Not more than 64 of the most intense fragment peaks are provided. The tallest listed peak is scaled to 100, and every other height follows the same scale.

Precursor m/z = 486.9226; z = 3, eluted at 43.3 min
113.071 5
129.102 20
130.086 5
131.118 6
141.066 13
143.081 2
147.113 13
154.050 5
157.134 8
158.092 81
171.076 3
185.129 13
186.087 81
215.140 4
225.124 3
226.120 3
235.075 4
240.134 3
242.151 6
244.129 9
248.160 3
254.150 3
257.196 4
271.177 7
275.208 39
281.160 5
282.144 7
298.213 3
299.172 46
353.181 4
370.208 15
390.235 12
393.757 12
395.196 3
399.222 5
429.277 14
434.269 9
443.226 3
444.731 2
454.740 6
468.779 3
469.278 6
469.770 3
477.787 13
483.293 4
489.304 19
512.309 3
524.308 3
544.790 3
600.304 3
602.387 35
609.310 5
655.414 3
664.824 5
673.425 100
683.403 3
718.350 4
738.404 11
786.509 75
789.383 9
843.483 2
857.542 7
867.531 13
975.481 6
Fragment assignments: 718.350 (y6); 789.383 (y7); 395.196 (y7^2); 444.731 (y8^2); 975.481 (y9); 544.790 (y10^2); 609.310 (y11^2); 242.151 (b2); 158.092 (y1-NH3); 600.304 (y11-H2O^2); 664.824 (y12-NH3^2); 225.124 (b2-NH3); 353.181 (b3-H2O)
Candidates: {"LQEISVANADKDR": 0.99}
Chemical formula: C60H103N19O23
Precursor mass error: -1.0 ppm
Explained intensity: 16%
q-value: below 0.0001
Order not shown by the fragments: L1-Q2, N8-R13
Another precursor seems to contribute: NALALVDKK, charge 2, m/z 486.30; its peaks: 147.113 (y1); 186.087 (b2); 275.208 (y2); 299.172 (b3); 370.208 (b4); 390.235 (y3); 483.293 (b5); 489.304 (y4); 602.387 (y5); 673.425 (y6); 786.509 (y7); 857.542 (y8)

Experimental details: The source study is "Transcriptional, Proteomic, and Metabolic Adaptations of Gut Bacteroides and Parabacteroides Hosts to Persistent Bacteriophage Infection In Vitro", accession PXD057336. The proteins were cleaved with trypsin. For these measurements the instrument was Orbitrap Exploris 480 and fragmentation was done by HCD.